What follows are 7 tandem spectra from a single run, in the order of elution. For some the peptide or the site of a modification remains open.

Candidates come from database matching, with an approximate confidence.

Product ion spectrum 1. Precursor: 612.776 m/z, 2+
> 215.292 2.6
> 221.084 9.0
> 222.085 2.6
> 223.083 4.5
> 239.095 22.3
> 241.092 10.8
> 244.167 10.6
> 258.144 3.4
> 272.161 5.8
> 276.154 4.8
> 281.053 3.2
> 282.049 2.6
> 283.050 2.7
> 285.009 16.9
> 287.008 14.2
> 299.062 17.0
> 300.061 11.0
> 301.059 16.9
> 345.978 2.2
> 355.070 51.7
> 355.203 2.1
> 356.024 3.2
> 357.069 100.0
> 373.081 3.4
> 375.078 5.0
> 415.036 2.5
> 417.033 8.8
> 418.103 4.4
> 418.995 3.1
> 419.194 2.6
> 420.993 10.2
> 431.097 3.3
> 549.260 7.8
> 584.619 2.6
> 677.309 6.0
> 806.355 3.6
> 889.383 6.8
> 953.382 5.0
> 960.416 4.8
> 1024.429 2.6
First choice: K[+72.0211]AM[+15.9949]EGAGTDEK, low, 40%
Fragment matches: 244.17 (a2); 549.26 (y5); 677.31 (y7); 272.16 (b2); 953.38 (y9); 276.15 (y2); 806.36 (y8); 258.14 (y2-H2O); 419.19 (b3); 1024.43 (y10)

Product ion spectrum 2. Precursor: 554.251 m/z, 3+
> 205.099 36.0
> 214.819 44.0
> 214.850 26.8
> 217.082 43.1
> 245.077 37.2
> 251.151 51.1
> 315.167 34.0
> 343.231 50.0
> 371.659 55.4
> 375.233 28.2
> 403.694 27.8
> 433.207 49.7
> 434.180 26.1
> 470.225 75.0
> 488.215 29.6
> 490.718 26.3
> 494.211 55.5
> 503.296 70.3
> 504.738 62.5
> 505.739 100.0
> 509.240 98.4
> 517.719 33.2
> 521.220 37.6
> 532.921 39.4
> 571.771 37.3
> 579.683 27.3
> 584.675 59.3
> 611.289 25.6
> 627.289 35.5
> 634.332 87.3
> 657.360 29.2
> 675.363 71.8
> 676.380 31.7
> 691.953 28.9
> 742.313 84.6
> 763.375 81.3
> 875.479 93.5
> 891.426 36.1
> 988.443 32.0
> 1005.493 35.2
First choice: M[+15.9949]EELHNQEMQK[+72.0211]R, fairly high, 90%
Modifications: oxidation on M1 and lactylation on K11; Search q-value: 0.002; Source protein: Splicing factor, proline- and glutamine-rich (SFPQ, P23246); Location: 549-560
Fragment matches: 634.33 (y4); 763.38 (y5); 503.30 (y3); 532.92 (p-CH4SO^3+); 571.77 (y8^2+); 891.43 (y6); 1005.49 (y7); 988.44 (y7-NH3); 375.23 (y2)

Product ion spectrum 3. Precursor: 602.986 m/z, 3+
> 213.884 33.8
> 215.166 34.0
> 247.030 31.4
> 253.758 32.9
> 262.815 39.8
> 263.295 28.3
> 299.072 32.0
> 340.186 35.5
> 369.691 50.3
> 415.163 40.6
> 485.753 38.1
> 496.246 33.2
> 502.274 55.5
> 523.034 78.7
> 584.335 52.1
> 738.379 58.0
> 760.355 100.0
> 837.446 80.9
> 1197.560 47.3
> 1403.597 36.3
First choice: AK[+72.0211]SHLEVPLEENVNR, very low, 35%
Fragment matches: 760.36 (y6); 837.45 (b7); 738.38 (b6); 502.27 (y4); 369.69 (b6^2+); 485.75 (y8^2+); 340.19 (int(PLE)); 496.25 (b4)

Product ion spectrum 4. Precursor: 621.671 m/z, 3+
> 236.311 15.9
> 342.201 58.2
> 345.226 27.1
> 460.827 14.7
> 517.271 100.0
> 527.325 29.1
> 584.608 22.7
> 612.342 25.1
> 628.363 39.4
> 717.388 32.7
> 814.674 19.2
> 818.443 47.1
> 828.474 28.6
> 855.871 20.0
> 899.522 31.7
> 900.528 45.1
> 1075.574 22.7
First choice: GKLDVQFSGLTK[+72.0211]GDAVR, low, 40%
Fragment matches: 517.27 (y5); 818.44 (y7); 717.39 (y6); 345.23 (y3); 1075.57 (y10)

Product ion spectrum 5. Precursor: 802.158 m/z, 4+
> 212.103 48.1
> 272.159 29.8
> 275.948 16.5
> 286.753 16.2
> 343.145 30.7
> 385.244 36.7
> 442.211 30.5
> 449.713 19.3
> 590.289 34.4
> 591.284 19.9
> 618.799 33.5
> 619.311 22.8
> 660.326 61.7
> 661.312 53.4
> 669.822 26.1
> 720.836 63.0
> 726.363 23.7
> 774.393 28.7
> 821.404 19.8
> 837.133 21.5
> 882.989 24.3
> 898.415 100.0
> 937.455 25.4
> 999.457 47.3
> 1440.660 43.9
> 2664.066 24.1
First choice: ALSDHHIYLEGTLLK[+72.0211]PNMVTPGHAC[+57.0215]TQK at M+2, low, 40%
Fragment matches: 898.42 (y8); 720.84 (y13^2+); 660.33 (b12-H2O^2+); 661.31 (b6); 212.10 (int(PN)); 999.46 (y9); 1440.66 (y13); 385.24 (int(GTLL)); 590.29 (b10^2+); 618.80 (b11^2+); 442.21 (int(PNMV)); 272.16 (b3); 774.39 (b7); 937.46 (b8); 449.71 (y8^2+)

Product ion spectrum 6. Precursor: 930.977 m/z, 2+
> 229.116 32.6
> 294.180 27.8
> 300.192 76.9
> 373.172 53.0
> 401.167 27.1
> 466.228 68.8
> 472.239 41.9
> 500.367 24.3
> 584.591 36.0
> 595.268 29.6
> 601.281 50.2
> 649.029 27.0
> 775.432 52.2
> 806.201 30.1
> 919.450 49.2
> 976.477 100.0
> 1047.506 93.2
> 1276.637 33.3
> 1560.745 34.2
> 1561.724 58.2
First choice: VK[+72.0211]GDLDIAGPNLEGDFK at M+1, fairly high, 90%
Modifications: lactylation on K2; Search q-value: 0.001; Source protein: Neuroblast differentiation-associated protein AHNAK (AHNAK, Q09666); Location: 3429-3445
Fragment matches: 976.48 (y9); 1047.51 (y10); 300.19 (b2); 466.23 (y4); 373.17 (int(K[+72.0211]GD)); 919.45 (y8); 472.24 (b4); 1560.75 (y15); 229.12 (int(DL)); 595.27 (y5); 294.18 (y2); 401.17 (int(GDLD))

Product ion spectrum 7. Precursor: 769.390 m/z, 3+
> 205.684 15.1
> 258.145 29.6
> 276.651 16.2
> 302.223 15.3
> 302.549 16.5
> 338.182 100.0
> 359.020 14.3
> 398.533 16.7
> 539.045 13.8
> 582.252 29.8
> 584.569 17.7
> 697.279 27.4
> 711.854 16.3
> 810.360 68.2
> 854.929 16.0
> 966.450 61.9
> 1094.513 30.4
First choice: SGLAAK[+72.0211]HFIDVGAGVIDEDYR at M+1, low, 40%
Fragment matches: 338.18 (y2); 810.36 (y6); 966.45 (y8); 1094.51 (y10); 582.25 (y4); 258.15 (b3); 697.28 (y5)

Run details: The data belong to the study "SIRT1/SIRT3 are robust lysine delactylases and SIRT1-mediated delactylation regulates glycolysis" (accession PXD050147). Species sampled: Homo sapiens. Sample details: strain: HepG2; material: cells; health: hepatoblastoma; genotype: SIRT1 knockout; extract: lysine lactylation peptide enrichment (pan anti-Kla). Digestion was done with trypsin. The instrument was Q Exactive HF, and the fragmentation method was HCD.